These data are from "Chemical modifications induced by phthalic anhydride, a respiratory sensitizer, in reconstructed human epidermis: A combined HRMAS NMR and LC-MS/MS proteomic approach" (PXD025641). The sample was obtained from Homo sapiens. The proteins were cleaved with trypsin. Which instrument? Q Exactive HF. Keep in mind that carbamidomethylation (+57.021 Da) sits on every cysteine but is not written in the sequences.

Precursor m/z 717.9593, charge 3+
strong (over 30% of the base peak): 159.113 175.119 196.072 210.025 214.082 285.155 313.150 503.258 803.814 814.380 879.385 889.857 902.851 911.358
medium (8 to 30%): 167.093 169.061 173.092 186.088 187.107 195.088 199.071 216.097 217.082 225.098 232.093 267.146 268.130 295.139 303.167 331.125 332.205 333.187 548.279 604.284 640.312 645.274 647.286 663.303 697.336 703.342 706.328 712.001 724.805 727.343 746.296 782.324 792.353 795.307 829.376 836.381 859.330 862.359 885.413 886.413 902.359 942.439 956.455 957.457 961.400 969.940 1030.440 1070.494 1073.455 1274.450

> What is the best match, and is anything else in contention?
1. GSSVSQDSDSEGHSEDSER[+0.9840]R [90%]

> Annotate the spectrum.
175.119: y1
332.205: y2
548.279: y4
663.303: y5
792.353: y6
879.385: y7
1073.455: y9
645.274: y11++
746.296: y13++
803.814: y14++
911.358: y16++
232.093: b3
862.359: y7-NH3
795.307: y14-NH3++
859.330: y15-NH3++
902.359: y16-H2O++
902.851: y16-NH3++
214.082: b3-H2O
313.150: b4-H2O
159.113: internal SV-CO
167.093: internal GH-CO
187.107: internal SV
195.088: internal GH
199.071: internal SE-H2O
216.097: internal SQ
217.082: internal SE
225.098: internal HS
331.125: internal SQD

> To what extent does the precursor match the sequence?
We calculate m/z 717.9601, so the error is -1.1 ppm.

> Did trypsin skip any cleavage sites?
It has none.